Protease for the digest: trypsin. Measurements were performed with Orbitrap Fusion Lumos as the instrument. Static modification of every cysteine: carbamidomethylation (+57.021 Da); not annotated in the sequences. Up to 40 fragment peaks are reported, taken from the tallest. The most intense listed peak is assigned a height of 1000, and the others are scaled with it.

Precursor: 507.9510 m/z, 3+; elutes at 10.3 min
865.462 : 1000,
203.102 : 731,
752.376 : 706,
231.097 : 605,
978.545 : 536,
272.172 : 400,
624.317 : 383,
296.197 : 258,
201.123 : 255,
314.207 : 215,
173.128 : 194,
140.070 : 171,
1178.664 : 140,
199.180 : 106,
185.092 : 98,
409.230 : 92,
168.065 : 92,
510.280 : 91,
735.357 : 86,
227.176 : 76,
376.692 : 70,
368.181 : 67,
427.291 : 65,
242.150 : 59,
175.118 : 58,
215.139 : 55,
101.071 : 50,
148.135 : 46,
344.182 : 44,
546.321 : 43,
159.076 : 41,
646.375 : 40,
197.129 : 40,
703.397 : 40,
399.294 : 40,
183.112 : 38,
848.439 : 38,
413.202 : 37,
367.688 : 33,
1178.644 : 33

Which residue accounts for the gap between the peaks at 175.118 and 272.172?
Peak-to-peak difference 97.054; matches proline (P), residue mass 97.053.

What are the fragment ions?
175.118 → y1 +R
272.172 → y2 +P
409.230 → y3 +H
510.280 → y4 +T
624.317 → y5 +N
752.376 → y6 +Q
376.692 → y6^2+
865.462 → y7 +L
978.545 → y8 +L
546.321 → y9^2+ +L
1178.664 → y10 +S
646.375 → y11^2+ +L
231.097 → b2 +TE
344.182 → b3 +L
735.357 → y6-17
367.688 → y6-18^2+
368.181 → y6-17^2+
848.439 → y7-17
413.202 → b4-18
203.102 → a2
173.128 → internal-LS-28
183.112 → internal-LS-18
199.180 → internal-LL-28
201.123 → internal-LS
227.176 → internal-LL
242.150 → internal-LQ
296.197 → internal-LSL-18
314.207 → internal-LSL
427.291 → internal-LSLL
101.071 → immonium Q

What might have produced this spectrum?
TELSLLLQNTHPR
Assignment confidence: very high, 99%

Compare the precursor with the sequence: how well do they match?
Error +0.1 ppm vs. calculated m/z 507.9510.

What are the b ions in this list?
b2 and b3.

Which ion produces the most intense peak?
The ion observed at m/z 865.462 is y7. It represents the last 7 residues (LQNTHPR), charge 1+.